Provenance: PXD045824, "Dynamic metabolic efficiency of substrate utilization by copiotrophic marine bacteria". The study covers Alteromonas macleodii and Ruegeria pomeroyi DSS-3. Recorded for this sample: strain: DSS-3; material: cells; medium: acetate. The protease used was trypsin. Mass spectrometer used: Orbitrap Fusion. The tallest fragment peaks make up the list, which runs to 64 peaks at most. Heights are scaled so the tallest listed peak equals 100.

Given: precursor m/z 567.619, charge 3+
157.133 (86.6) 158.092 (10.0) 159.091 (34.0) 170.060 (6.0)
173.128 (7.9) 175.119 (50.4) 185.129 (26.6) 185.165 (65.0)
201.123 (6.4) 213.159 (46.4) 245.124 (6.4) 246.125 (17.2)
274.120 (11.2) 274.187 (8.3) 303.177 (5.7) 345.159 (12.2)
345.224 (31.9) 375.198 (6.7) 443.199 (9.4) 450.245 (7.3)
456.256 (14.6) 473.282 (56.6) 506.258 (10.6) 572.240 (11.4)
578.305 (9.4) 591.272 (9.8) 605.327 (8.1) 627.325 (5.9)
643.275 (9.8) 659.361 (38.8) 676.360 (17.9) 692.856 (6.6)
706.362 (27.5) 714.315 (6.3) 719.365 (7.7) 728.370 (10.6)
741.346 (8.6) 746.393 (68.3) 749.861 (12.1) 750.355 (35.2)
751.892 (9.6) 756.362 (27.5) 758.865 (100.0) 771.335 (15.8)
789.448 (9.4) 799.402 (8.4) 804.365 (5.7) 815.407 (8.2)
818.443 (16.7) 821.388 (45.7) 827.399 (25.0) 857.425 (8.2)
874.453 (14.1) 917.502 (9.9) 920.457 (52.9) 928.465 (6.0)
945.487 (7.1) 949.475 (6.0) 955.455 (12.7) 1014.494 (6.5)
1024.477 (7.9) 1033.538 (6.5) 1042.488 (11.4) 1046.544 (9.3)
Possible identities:
1. ALGNRDEAQSWQAVR | 99%
Mods: none | Chemical formula: C71H113N25O24 | Intensity explained: 61% | Bond coverage: 11 of 14 | Protein match: Uncharacterized protein (SPO1438, Q5LTH6) | Measured neutral mass: 1699.835 Da | Order taken from the database: G3-D6
Fragment assignments:
157.133 (86.6)[a2+] 158.092 (10.0)[y1-NH3+] 159.091 (34.0)[immonium W] 170.060 (6.0)[?]
173.128 (7.9)[?] 175.119 (50.4)[y1+] 185.129 (26.6)[b2+] 185.165 (65.0)[?]
201.123 (6.4)[?] 213.159 (46.4)[?] 245.124 (6.4)[?] 246.125 (17.2)[internal-SW-CO]
274.120 (11.2)[internal-SW] 274.187 (8.3)[y2+] 303.177 (5.7)[?] 345.159 (12.2)[?]
345.224 (31.9)[y3+] 375.198 (6.7)[?] 443.199 (9.4)[internal-GNRD] 450.245 (7.3)[?]
456.256 (14.6)[y4-NH3+] 473.282 (56.6)[y4+] 506.258 (10.6)[?] 572.240 (11.4)[?]
578.305 (9.4)[?] 591.272 (9.8)[?] 605.327 (8.1)[?] 627.325 (5.9)[b6+]
643.275 (9.8)[?] 659.361 (38.8)[y5+] 676.360 (17.9)[?] 692.856 (6.6)[?]
706.362 (27.5)[?] 714.315 (6.3)[?] 719.365 (7.7)[?] 728.370 (10.6)[a7+]
741.346 (8.6)[?] 746.393 (68.3)[y6+] 749.861 (12.1)[y13-H2O++] 750.355 (35.2)[y13-NH3++]
751.892 (9.6)[?] 756.362 (27.5)[b7+] 758.865 (100.0)[y13++] 771.335 (15.8)[?]
789.448 (9.4)[?] 799.402 (8.4)[a8+] 804.365 (5.7)[?] 815.407 (8.2)[y14++]
818.443 (16.7)[?] 821.388 (45.7)[?] 827.399 (25.0)[b8+] 857.425 (8.2)[y7-NH3+]
874.453 (14.1)[y7+] 917.502 (9.9)[?] 920.457 (52.9)[?] 928.465 (6.0)[y8-NH3+]
945.487 (7.1)[y8+] 949.475 (6.0)[?] 955.455 (12.7)[b9+] 1014.494 (6.5)[a10+]
1024.477 (7.9)[b10-H2O+] 1033.538 (6.5)[?] 1042.488 (11.4)[b10+] 1046.544 (9.3)[?]
Likely co-fragmented peptide: VLVDQQFQR, charge 2, m/z 566.81; its peaks: 213.159: b2+; 303.177: y2+; 450.245: y3+; 578.305: y4+; 706.362: y5+; 821.388: y6+; 920.457: y7+; 1033.538: y8+